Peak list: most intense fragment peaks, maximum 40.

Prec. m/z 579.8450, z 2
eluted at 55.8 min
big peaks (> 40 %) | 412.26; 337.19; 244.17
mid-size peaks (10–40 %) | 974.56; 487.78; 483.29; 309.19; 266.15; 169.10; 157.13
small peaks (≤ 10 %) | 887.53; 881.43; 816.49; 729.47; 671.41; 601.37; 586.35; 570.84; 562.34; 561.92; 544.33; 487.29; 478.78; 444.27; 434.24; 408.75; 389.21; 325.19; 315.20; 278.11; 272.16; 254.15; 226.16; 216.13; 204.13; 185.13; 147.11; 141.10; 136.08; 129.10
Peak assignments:
147.11 y1
204.13 y2
389.21 y4
601.37 y6
729.47 y7
816.49 y8
408.75 y8^2
887.53 y9
444.27 y9^2
974.56 y10
487.78 y10^2
544.33 y11^2
185.13 b2
272.16 b3
671.41 b7
129.10 y1-18
478.78 y10-18^2
254.15 b3-18
325.19 b4-18
157.13 a2
244.17 a3
570.84 precursor-18^2
216.13 internal SK
What it could be:
#1 ALSASKLVGQGK - 99%
Elemental formula: C50H91N15O16; Calculated monoisotopic mass: 1157.6768 Da; Intensity explained: 46%; Backbone bonds with an ion: 10 of 11; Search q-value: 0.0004; Protein match: ATP synthase subunit 5, mitochondrial (ATP5, P09457); Position in protein: 157-168; Taxon: Saccharomyces cerevisiae

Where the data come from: This one is from Saccharomyces cerevisiae. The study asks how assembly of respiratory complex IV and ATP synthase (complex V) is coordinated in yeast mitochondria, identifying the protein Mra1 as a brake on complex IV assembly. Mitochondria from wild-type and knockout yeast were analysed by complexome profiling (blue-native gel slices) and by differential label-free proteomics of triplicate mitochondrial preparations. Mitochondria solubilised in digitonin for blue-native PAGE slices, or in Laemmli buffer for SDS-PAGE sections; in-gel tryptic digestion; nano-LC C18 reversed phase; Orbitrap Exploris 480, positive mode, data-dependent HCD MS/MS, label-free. Conditions of this sample: material: mitochondria. The digestion used trypsin. Source instrument: Orbitrap Exploris 480.